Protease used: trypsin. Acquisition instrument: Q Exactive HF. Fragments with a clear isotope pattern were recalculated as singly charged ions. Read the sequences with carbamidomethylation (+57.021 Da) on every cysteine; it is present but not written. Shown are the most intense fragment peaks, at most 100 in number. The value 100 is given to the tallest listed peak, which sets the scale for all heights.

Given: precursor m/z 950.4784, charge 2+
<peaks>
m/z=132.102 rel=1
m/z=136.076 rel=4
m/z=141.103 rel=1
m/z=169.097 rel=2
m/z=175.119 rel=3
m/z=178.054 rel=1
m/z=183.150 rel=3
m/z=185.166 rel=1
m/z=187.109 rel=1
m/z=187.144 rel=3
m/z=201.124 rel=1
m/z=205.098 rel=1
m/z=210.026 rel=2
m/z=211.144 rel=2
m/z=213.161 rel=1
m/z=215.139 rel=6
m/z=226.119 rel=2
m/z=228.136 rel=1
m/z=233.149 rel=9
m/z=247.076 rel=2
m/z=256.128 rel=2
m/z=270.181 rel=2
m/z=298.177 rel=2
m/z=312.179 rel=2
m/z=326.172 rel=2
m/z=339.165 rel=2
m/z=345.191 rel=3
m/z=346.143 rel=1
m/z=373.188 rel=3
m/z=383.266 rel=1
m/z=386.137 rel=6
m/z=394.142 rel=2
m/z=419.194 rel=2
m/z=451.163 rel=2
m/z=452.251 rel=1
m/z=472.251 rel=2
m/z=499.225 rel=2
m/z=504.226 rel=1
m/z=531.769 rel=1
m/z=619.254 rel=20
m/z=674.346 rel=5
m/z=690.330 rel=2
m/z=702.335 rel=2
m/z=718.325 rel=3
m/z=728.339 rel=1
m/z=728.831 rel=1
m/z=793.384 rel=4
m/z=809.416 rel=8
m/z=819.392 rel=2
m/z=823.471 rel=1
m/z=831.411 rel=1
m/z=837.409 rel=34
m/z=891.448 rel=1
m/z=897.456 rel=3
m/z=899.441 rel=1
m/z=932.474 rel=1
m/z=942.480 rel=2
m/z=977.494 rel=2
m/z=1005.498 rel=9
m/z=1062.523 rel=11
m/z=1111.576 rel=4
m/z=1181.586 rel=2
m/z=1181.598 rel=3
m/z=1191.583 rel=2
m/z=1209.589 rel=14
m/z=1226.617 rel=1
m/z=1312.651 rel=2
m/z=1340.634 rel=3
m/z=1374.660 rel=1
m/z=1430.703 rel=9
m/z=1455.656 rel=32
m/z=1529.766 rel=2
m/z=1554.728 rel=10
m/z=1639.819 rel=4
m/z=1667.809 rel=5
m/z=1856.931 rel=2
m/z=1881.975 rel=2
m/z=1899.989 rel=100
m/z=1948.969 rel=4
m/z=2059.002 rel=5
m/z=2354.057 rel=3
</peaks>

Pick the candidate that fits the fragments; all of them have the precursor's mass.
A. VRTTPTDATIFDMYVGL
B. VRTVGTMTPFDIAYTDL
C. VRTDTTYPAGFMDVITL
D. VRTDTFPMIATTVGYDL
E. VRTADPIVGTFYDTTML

C (VRTDTTYPAGFMDVITL). The b and y ion matches total 2 for A, 2 for B, 15 for C, 2 for D and 1 for E.

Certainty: 99%
Ions assigned:
132.102: y1
136.076: Imm-Y
215.139: y2-H2O
226.119: internal-PAG
233.149: y2
346.143: internal-MDV
373.188: internal-PAGF
394.142: internal-FMD
451.163: internal-GFMD
472.251: b4
504.226: internal-PAGFM
531.769: b10^2
619.254: internal-PAGFMD
674.346: b6
728.339: b13^2
809.416: a7
819.392: b7-H2O
837.409: b7
1005.498: b9
1062.523: b10
1181.598: a11
1191.583: b11-H2O
1209.589: b11
1226.617: y11
1340.634: b12
1455.656: b13
1554.728: b14
1639.819: a15
1667.809: b15